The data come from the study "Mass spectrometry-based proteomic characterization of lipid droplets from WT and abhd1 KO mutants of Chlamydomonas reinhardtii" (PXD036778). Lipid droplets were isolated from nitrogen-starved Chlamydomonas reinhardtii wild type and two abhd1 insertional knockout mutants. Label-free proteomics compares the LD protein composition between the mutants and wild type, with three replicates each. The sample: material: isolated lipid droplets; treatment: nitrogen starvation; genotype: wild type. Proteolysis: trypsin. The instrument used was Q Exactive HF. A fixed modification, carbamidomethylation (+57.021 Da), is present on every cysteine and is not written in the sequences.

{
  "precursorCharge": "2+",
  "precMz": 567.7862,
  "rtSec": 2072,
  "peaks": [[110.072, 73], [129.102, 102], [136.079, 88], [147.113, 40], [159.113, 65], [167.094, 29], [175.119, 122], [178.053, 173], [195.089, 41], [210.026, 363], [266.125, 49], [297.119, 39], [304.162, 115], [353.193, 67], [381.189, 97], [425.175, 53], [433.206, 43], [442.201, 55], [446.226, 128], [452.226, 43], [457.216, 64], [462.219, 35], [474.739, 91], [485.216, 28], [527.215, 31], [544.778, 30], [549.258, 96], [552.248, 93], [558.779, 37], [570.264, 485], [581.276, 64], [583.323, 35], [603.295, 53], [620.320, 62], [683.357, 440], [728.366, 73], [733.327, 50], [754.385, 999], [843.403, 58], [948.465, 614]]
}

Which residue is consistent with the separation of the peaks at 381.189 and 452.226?
Peak-to-peak difference 71.037; matches alanine (A), residue mass 71.037.

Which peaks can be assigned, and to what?
m/z 175.119: y1
m/z 304.162: y2
m/z 433.206: y3
m/z 570.264: y4
m/z 754.385: y6
m/z 446.226: y7++
m/z 948.465: y8
m/z 474.739: y8++
m/z 381.189: b4
m/z 452.226: b5
m/z 552.248: y4-H2O
m/z 159.113: a2
m/z 353.193: a4
m/z 558.779: p-H2O++
m/z 167.094: internal-GH-CO
m/z 195.089: internal-GH
m/z 266.125: internal-GHA
m/z 110.072: imm(H)

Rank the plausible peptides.
SVGHALHEER
Certainty: secure, 99%